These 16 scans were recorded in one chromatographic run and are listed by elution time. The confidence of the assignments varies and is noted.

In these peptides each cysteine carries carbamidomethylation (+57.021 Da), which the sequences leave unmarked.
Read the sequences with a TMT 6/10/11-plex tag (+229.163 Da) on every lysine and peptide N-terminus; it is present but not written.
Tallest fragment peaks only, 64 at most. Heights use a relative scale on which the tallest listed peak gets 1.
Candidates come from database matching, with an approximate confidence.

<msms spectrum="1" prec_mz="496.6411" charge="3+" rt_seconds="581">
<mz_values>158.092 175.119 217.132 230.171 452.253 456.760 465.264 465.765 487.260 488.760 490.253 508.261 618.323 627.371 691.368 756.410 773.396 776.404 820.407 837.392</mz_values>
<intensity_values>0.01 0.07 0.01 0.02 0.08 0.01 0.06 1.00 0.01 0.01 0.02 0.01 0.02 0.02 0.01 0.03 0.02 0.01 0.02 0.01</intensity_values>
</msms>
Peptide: unassigned

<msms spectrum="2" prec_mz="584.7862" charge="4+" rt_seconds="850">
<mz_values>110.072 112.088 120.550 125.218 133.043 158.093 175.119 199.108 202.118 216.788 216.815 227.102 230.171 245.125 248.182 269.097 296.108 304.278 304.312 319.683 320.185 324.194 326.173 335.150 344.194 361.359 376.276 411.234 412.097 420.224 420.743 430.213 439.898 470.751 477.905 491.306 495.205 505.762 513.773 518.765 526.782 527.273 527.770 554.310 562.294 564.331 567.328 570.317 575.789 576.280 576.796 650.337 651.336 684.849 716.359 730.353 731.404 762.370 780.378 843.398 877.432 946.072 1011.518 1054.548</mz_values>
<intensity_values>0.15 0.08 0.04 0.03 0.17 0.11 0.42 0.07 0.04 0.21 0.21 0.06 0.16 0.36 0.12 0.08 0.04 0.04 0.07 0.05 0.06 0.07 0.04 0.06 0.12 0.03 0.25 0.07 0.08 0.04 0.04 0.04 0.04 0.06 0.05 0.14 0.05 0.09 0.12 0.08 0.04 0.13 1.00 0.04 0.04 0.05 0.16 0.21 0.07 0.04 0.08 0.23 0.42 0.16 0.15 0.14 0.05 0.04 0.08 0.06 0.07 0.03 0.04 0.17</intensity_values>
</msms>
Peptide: THTGERPYQCPECDK
Reliability: probable, 90%
Mods: only the fixed ones
Calculated monoisotopic mass: 2335.1091 Da
Labelled peaks:
| m/z | ion |
|---|---|
| 110.072 | imm. H |
| 112.088 | imm. R-NH3 |
| 133.043 | imm. C(cam) |
| 230.171 | tag ion |
| 326.173 | y3++ |
| 376.276 | y1 |
| 430.213 | y5-H2O++ |
| 491.306 | y2 |
| 650.337 | b9++ |
| 651.336 | y3 |
| 730.353 | b10++ |
| 762.370 | y4-H2O |
| 780.378 | y4 |
| 843.398 | b12++ |
| 877.432 | y5 |

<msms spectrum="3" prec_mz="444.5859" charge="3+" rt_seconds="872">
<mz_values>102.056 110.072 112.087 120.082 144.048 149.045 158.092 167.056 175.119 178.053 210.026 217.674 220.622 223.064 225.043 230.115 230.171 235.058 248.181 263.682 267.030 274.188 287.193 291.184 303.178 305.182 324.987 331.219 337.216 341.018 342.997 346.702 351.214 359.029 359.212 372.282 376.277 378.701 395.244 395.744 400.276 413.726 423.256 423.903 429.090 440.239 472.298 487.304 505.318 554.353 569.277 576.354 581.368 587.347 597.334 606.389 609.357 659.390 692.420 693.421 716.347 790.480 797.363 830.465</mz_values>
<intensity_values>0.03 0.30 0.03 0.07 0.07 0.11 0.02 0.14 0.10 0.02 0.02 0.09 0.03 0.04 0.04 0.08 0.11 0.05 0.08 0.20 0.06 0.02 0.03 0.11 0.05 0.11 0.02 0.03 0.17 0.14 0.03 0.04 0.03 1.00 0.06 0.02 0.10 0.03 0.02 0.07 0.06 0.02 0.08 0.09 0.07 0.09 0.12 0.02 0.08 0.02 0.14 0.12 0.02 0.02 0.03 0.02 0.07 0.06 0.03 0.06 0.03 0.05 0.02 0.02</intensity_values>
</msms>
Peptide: ELHM(+15.99)AEK
Reliability: probable, 85%
Mods: oxidation on M4
Calculated monoisotopic mass: 1330.7321 Da
Labelled peaks:
| m/z | ion |
|---|---|
| 102.056 | imm. E |
| 110.072 | imm. H |
| 230.171 | tag ion |
| 305.182 | b3++ |
| 331.219 | a1 |
| 359.212 | b1 |
| 376.277 | y1 |
| 378.701 | b4++ |
| 423.256 | precursor-CH4SO+++ |
| 472.298 | b2 |
| 487.304 | y2-H2O |
| 505.318 | y2 |
| 576.354 | y3 |
| 581.368 | a3 |
| 609.357 | b3 |
| 659.390 | y4-CH4SO |

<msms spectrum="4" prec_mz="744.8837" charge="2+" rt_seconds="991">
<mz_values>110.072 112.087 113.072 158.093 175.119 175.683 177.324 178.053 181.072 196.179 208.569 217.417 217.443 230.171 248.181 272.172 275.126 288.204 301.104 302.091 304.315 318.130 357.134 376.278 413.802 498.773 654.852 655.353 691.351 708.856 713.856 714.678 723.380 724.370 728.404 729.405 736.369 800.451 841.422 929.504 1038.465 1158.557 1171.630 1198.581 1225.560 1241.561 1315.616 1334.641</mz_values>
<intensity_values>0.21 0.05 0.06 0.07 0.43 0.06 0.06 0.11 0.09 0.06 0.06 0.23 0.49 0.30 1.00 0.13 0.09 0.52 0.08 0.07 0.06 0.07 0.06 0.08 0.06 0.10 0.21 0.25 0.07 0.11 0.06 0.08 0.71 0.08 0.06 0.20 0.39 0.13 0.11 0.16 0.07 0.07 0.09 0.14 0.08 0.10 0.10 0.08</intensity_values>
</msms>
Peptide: unassigned

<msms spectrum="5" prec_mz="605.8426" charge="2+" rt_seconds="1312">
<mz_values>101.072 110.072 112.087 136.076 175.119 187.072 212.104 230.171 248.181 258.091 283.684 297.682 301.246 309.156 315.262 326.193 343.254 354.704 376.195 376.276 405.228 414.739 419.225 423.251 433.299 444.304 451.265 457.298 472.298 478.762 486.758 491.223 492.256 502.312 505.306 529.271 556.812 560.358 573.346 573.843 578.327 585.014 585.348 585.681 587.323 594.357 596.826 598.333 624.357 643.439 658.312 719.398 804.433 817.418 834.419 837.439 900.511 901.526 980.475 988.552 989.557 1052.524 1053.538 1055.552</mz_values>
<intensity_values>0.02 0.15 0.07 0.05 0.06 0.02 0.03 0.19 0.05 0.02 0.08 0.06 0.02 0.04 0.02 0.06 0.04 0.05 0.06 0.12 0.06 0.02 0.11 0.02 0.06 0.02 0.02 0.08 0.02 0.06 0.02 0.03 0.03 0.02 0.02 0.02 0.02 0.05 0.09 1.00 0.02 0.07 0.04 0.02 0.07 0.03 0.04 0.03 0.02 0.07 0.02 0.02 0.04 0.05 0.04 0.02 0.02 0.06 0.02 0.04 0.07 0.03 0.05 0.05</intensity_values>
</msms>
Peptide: unidentified

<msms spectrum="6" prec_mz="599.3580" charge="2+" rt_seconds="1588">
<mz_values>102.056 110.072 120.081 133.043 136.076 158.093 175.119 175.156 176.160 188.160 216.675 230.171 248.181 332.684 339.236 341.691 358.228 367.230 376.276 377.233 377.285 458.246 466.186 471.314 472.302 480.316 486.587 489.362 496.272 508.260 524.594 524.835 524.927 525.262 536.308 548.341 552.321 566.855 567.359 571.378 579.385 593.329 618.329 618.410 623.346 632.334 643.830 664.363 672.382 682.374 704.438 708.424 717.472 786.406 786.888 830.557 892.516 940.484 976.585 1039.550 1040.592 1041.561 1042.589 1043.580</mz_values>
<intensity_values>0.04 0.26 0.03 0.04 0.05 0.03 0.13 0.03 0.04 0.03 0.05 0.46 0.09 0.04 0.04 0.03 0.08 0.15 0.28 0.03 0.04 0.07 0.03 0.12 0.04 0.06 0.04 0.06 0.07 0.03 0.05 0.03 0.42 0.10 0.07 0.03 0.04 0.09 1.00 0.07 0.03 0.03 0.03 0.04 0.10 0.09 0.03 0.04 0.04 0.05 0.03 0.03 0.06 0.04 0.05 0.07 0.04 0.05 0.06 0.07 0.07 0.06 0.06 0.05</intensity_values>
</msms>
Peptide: no reliable match

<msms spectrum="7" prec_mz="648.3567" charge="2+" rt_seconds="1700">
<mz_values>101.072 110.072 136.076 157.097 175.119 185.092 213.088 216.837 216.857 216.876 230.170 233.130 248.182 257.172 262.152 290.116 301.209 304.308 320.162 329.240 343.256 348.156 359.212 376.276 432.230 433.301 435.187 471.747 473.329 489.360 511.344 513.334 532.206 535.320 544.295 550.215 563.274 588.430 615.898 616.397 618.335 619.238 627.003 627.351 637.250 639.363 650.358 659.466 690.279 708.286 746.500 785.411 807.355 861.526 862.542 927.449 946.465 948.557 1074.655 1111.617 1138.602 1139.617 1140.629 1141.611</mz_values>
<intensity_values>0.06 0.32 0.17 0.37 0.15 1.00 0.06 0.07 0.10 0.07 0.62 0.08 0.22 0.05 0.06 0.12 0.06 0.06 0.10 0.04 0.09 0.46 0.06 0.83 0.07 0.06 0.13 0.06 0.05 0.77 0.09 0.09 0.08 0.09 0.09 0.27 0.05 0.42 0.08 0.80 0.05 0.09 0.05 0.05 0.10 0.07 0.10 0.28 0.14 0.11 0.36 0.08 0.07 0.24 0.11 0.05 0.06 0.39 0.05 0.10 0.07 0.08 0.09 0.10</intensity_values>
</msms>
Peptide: unassigned

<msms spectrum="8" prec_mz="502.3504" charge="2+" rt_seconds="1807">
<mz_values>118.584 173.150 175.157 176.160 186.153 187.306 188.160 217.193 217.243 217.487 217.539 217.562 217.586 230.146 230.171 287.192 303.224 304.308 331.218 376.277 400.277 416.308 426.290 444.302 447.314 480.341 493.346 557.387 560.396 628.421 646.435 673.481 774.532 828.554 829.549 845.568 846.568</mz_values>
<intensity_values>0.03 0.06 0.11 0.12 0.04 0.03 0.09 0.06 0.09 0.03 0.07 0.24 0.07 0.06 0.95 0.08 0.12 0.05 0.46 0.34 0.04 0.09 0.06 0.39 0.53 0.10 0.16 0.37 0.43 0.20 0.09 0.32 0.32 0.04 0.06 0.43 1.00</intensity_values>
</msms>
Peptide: none found

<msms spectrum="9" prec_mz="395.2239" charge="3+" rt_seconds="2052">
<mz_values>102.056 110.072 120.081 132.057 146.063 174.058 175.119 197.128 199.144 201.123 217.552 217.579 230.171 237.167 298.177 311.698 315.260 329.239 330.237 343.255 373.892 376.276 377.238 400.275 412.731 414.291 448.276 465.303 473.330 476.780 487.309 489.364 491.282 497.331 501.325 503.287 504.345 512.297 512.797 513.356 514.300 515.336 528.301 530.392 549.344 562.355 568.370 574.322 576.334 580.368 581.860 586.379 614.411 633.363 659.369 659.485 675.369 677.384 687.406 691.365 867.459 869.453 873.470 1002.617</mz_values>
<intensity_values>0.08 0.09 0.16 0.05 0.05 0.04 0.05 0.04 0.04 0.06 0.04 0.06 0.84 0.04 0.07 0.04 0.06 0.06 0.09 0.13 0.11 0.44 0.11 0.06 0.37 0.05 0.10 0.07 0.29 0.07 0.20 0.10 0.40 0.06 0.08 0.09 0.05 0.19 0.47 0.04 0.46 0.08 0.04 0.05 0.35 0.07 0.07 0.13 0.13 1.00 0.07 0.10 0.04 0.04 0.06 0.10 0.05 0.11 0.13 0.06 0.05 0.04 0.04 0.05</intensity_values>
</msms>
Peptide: unassigned

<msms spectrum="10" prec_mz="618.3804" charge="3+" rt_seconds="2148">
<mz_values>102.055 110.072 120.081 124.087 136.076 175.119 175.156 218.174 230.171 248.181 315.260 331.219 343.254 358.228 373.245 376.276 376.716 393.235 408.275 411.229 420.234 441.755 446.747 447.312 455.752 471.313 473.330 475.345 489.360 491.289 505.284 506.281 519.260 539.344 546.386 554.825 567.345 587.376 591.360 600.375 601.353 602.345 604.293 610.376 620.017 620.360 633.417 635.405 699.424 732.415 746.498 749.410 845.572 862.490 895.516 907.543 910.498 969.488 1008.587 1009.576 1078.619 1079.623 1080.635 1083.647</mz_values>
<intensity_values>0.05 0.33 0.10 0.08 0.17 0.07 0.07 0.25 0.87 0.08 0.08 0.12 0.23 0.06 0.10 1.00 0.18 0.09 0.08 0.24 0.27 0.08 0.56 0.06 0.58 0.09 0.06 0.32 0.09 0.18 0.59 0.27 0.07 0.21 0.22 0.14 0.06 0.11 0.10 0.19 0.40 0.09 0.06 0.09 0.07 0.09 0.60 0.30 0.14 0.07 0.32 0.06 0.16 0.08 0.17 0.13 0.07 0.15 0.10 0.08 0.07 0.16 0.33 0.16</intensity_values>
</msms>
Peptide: no peptide assigned

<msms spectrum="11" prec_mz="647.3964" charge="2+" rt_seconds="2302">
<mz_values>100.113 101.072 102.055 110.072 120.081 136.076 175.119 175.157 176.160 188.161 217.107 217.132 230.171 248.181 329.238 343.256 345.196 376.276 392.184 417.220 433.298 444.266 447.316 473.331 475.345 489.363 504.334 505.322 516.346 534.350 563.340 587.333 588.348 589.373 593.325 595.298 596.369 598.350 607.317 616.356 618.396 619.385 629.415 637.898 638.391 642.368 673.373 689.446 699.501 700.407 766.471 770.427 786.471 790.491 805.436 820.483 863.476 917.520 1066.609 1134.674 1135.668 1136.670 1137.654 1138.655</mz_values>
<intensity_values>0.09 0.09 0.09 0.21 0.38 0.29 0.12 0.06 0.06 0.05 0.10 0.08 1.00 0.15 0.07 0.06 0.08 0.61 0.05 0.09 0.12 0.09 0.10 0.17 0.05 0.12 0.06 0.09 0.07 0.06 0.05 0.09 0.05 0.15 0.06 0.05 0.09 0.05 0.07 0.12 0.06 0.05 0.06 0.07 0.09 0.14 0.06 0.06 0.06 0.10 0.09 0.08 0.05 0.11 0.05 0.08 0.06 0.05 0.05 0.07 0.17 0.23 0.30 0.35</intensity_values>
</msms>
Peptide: none found

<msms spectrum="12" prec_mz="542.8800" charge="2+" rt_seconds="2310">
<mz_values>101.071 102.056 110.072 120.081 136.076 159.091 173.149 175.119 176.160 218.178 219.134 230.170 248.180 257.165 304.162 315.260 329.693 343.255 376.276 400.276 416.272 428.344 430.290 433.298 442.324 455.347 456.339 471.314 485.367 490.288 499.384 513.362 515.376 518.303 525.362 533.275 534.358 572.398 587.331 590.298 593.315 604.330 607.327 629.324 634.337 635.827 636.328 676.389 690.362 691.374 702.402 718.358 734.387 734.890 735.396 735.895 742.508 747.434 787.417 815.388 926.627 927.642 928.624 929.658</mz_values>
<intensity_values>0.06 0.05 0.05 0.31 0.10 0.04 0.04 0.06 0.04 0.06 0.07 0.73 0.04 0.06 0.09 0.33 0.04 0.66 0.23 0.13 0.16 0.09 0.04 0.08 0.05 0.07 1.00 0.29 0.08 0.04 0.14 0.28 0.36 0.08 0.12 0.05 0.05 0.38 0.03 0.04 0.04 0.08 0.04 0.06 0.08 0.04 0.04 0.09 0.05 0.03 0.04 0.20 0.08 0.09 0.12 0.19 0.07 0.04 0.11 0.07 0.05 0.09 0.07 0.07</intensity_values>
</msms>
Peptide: unidentified

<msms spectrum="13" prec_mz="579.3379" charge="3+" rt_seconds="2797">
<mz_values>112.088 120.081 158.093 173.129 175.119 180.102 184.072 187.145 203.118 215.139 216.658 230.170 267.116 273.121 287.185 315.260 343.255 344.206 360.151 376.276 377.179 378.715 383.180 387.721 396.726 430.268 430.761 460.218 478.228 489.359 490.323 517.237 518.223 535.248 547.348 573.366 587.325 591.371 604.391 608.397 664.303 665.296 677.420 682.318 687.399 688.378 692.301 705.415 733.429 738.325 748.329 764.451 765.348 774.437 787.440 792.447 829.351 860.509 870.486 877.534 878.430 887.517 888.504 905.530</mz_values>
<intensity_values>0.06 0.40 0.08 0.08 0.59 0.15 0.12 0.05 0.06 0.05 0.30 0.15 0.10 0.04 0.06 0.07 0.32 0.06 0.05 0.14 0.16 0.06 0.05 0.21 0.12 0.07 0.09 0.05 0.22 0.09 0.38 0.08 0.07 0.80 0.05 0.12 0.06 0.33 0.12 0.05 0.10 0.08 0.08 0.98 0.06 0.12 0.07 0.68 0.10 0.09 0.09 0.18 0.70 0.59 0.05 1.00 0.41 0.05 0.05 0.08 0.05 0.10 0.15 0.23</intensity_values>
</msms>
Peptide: unassigned
A peptide near this m/z would explain some peaks: IFTNSLM(+15.99)FGTSDR (3+, m/z 578.63): y1 175.119, y3 377.179, y4 478.228, b2 490.323, y5 535.248, b3 591.371, y6 682.318, b4 705.415, b5 792.447, y7 829.351, b6 905.530

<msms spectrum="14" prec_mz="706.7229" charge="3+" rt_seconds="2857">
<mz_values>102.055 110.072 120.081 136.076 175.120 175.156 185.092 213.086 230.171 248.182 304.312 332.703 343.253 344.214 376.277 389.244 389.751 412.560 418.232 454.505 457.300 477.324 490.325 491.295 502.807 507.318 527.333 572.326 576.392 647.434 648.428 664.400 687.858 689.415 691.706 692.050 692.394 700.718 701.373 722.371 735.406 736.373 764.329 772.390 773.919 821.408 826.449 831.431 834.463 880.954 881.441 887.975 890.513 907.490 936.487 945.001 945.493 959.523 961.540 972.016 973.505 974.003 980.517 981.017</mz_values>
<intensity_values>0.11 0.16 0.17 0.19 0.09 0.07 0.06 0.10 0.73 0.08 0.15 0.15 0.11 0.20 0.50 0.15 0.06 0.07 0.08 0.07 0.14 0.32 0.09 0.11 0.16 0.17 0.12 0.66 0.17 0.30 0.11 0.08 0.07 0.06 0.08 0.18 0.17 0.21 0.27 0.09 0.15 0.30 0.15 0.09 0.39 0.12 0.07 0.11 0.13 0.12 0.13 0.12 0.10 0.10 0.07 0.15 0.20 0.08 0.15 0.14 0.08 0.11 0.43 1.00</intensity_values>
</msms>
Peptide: unknown

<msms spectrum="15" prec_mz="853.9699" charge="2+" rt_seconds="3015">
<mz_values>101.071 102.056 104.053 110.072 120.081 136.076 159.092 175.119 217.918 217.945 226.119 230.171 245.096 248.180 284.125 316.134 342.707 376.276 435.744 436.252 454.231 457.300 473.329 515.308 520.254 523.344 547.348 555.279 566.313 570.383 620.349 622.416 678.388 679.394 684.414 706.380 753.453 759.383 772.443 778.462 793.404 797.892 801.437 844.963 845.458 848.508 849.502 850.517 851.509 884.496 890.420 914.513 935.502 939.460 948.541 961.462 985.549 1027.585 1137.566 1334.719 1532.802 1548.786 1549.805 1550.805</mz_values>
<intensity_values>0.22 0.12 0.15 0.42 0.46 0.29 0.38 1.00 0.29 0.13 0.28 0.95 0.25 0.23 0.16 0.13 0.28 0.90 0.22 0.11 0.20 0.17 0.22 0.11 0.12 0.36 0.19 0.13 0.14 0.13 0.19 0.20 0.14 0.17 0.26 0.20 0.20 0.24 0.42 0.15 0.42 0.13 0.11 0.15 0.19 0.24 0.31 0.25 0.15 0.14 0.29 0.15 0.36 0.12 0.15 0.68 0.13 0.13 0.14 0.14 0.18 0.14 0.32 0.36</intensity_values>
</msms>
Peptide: GGLLSDVTQAFVDR
Reliability: possible, 55%
Labelled peaks:
| m/z | ion |
|---|---|
| 101.071 | imm. Q |
| 120.081 | imm. F |
| 175.119 | y1 |
| 230.171 | tag ion |
| 457.300 | b3 |
| 570.383 | b4 |
| 772.443 | b6 |
| 844.963 | precursor-H2O++ |
| 845.458 | precursor-NH3++ |
| 935.502 | y8 |
| 1137.566 | y10 |

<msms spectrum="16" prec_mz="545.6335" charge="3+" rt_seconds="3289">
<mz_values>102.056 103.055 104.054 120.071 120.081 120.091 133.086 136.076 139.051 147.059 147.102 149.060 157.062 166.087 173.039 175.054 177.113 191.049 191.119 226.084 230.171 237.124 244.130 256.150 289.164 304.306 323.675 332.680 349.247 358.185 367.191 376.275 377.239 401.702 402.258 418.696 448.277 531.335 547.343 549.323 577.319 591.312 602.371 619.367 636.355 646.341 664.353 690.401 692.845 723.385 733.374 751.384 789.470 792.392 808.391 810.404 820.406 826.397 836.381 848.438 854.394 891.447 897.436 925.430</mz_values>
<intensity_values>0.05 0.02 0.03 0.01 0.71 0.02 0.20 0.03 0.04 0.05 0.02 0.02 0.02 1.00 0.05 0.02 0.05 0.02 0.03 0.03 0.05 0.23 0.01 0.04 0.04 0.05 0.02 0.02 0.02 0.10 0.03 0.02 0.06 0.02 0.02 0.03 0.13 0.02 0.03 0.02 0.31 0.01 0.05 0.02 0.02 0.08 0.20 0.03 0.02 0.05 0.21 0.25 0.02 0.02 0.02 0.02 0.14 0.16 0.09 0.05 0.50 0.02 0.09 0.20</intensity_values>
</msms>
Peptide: no confident match

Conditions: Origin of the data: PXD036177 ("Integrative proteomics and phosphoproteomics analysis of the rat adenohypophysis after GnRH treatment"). Sample species: Rattus norvegicus. The study asks how gonadotropin-releasing hormone (GnRH) stimulation changes protein abundance and protein phosphorylation in the rat adenohypophysis, in relation to FSH synthesis and secretion. Male rats received a GnRH analog (gonadorelin) or served as negative controls, three pooled replicates per group. Samples were TMT-labelled, combined, fractionated by high-pH HPLC and analysed for the proteome and an IMAC-enriched phosphoproteome. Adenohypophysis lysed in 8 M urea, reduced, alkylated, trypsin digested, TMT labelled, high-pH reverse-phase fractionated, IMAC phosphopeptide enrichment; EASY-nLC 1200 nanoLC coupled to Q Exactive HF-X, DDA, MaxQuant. Sample conditions: material: adenohypophysis; multiplexed conditions: negative control and GnRH (gonadorelin) treated. The sample was digested using trypsin. Fragmentation | HCD.